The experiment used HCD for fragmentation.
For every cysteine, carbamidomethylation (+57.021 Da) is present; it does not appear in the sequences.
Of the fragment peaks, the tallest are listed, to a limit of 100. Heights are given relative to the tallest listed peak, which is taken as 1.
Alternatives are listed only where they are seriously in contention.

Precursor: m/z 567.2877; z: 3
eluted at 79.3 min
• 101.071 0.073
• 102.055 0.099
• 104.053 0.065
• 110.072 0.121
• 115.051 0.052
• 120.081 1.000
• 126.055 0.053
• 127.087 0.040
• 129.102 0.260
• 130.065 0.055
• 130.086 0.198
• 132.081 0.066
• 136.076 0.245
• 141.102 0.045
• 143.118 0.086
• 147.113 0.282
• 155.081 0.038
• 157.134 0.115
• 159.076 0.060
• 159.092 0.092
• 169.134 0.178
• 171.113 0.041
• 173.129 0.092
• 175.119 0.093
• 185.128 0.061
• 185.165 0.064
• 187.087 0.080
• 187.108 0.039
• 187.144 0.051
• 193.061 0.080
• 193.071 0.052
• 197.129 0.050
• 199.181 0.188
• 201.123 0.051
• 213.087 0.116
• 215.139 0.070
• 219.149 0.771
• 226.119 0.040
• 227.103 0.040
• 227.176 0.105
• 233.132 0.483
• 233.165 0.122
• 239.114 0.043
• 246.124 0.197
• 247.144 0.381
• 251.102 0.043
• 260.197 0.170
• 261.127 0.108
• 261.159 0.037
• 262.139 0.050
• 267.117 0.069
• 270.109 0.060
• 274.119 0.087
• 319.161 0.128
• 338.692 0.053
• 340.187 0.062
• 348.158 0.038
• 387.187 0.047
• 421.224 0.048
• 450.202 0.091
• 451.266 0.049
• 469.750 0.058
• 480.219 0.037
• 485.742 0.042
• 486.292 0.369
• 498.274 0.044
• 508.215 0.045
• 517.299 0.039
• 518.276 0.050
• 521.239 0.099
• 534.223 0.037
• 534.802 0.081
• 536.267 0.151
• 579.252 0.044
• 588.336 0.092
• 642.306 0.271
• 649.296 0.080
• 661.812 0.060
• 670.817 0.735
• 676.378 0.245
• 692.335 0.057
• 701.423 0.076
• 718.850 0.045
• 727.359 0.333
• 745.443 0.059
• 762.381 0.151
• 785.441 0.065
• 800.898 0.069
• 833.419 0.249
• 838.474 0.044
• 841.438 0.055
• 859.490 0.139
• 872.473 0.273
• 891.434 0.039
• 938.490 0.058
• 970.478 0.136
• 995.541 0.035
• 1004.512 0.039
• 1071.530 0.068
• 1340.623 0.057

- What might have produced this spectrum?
  1. VFIGPDTHAIQAMGDK - secure, 99%

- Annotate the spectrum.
  101.071 immonium Q | 104.053 immonium M | 110.072 immonium H | 120.081 immonium F | 127.087 int. GP-CO | 129.102 y1-H2O | 130.086 y1-NH3 | 143.118 int. IG-CO | 147.113 y1 | 155.081 int. GP | 157.134 int. AI-CO | 171.113 int. IG | 185.128 int. AI | 213.087 int. PD | 219.149 a2 | 233.165 int. FI-CO | 239.114 int. TH | 247.144 b2 | 261.127 y5++ | 261.159 int. FI | 262.139 y2 | 270.109 int. GPD | 319.161 y3 | 450.202 y4 | 485.742 y9++ | 521.239 y5 | 536.267 y10++ | 642.306 y12++ | 649.296 y6 | 661.812 y13-H2O++ | 670.817 y13++ | 718.850 y14-NH3++ | 727.359 y14++ | 762.381 y7 | 800.898 y15++ | 833.419 y8 | 970.478 y9 | 1071.530 y10 | 1340.623 y13

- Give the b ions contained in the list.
  b2.

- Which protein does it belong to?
  Propionyl-CoA carboxylase alpha chain, mitochondrial (PCCA, P05165), residues 162 to 177.

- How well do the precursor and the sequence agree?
  By calculation the m/z is 567.2873, which means an error of +0.8 ppm.

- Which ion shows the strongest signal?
  m/z 120.081 = immonium F; the immonium ion of phenylalanine.